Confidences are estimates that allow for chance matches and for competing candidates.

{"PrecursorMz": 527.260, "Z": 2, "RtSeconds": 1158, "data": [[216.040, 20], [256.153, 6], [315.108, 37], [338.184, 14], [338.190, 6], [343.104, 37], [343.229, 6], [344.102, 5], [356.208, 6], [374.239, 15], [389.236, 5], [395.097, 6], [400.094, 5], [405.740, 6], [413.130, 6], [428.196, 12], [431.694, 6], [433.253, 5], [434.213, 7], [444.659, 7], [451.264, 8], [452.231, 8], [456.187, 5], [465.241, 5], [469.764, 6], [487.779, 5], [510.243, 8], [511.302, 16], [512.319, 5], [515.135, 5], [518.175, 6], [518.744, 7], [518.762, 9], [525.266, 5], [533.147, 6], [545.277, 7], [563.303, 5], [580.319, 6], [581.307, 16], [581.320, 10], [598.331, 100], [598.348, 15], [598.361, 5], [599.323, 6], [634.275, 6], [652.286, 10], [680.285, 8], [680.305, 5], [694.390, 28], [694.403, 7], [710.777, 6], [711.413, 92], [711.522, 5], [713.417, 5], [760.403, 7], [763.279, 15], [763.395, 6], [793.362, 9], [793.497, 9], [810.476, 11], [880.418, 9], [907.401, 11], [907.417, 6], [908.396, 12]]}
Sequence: Y[+79.9663]VISHLNK
Assignment confidence: very high, 99%
PTMs: phosphorylation on Y1; Molecular formula: C45H73N12O15P; Calculated mass: 1052.5056 Da; Share of listed intensity explained: 65%; Protein's organism: Homo sapiens; Measured neutral mass: 1052.505 Da; Order not fixed by the main ion series: none
Interpreted peaks: [(374.239, "y3 +LNK"), (511.302, "y4 +H"), (256.153, "y4^2"), (598.331, "y5 +S"), (711.413, "y6 +I"), (356.208, "y6^2"), (810.476, "y7 +V"), (405.740, "y7^2"), (343.104, "b2 +Y[+79.9663]V"), (456.187, "b3 +I"), (680.285, "b5 +SH"), (793.362, "b6 +L"), (907.401, "b7 +N"), (580.319, "y5-H2O"), (581.307, "y5-NH3"), (694.390, "y6-NH3"), (216.040, "a1"), (315.108, "a2"), (428.196, "a3"), (652.286, "a5"), (518.744, "precursor-NH3^2"), (338.184, "internal ISH"), (451.264, "internal ISHL"), (908.396, "b7 M+1")]

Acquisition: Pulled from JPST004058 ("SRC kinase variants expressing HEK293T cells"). The specimen is from Homo sapiens. Experimental condition: strain: HEK293T; material: cell lysate; extract: TiO2 phosphopeptide enrichment. Proteins were subjected to digestion with trypsin.